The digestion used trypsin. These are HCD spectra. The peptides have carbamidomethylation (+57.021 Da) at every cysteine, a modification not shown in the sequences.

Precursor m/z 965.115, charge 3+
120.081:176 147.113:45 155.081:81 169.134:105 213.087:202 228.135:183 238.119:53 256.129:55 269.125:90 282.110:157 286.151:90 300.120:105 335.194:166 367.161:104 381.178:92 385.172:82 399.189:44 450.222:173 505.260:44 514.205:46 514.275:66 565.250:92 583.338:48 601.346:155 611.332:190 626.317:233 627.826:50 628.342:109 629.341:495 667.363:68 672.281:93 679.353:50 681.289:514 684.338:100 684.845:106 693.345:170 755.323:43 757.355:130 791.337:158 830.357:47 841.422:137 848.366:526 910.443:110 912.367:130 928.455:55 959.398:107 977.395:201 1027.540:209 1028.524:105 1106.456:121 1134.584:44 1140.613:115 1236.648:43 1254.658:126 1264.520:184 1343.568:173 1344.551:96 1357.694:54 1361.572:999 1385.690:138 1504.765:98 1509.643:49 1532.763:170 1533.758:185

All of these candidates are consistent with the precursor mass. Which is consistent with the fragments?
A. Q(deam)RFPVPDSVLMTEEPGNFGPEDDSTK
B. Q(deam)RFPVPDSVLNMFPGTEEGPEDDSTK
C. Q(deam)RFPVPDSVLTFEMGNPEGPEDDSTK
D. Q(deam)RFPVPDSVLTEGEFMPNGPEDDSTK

Option: B; peptide: Q(deam)RFPVPDSVLNMFPGTEEGPEDDSTK.

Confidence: 99%
Identified fragments:
F immonium	120.081
y1	147.113
internal-PG	155.081
internal-PD	213.087
internal-LN	228.135
internal-PGT-H2O	238.119
internal-PGT	256.129
b2-NH3	269.125
internal-PDS-H2O	282.110
b2	286.151
internal-PDS	300.120
y3	335.194
internal-PGTE	385.172
internal-VPDS	399.189
y4	450.222
b9-H2O²⁺	505.260
y5	565.250
a5	601.346
b5-H2O	611.332
internal-PDSVLN	626.317
b11²⁺	627.826
b5	629.341
y13-H2O²⁺	672.281
y13²⁺	681.289
b12-H2O²⁺	684.338
b12-NH3²⁺	684.845
b12²⁺	693.345
y7	791.337
y8-H2O	830.357
b7	841.422
y8	848.366
b8-H2O	910.443
b8	928.455
y9-H2O	959.398
y9	977.395
b9	1027.540
y10	1106.456
b10	1140.613
b11-H2O	1236.648
b11	1254.658
y12	1264.520
y13-H2O	1343.568
y13-NH3	1344.551
a12	1357.694
y13	1361.572
b12	1385.690
a13	1504.765
b13	1532.763
b13 13C	1533.758